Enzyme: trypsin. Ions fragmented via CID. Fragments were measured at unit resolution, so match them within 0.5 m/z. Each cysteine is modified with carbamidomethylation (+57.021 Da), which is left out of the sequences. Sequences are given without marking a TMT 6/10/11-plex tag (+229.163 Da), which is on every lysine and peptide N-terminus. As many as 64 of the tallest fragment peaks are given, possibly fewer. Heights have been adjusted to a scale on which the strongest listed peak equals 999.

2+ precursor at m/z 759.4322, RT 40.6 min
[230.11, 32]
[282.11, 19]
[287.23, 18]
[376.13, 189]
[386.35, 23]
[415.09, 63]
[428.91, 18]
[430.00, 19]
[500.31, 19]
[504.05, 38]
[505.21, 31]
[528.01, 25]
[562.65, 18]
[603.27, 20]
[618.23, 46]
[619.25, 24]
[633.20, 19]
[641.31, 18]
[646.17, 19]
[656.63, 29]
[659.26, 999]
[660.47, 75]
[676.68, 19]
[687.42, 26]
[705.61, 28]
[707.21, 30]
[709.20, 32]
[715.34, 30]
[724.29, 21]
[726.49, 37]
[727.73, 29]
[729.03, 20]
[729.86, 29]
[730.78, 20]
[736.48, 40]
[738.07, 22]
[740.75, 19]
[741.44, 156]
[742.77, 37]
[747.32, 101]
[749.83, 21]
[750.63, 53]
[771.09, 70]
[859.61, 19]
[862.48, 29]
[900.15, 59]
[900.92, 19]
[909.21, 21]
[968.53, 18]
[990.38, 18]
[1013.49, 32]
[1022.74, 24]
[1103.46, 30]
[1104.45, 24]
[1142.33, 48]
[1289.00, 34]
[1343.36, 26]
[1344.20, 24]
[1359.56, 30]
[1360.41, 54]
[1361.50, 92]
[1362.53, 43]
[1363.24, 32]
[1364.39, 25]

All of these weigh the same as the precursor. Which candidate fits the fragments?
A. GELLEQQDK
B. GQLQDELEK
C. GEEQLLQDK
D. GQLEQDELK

It's B: GQLQDELEK. For the b and y ions, the match counts are 6 for A, 15 for B, 4 for C and 9 for D.

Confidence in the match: 99%
Peak identities: y1 = 376.13 | b2 = 415.09 | y2 = 505.21 | y3 = 618.23 | y3 M+1 = 619.25 | y4 = 747.32 | b7 = 1013.49 | y7 = 1103.46 | y7 M+1 = 1104.45 | b8 = 1142.33